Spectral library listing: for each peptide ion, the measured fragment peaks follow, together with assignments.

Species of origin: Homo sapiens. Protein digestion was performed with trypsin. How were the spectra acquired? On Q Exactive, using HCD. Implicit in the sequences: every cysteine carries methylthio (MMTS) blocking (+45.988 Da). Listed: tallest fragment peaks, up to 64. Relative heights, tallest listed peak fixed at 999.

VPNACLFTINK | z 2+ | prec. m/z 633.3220
'102.055': 184
'110.071': 235
'120.081': 632 F immonium
'129.102': 872 y1-H2O
'136.076': 241
'147.113': 624 y1
'167.081': 244
'169.133': 186 a2
'212.102': 999 internal PN
'261.156': 839 y2
'283.140': 764 internal PNA
'374.237': 195 y3
'475.285': 340 y4
'493.196': 206
'545.227': 202
'583.785': 249 y10^2
'884.428': 251 y7
'1069.516': 252 y9
Certainty: very strong, 99%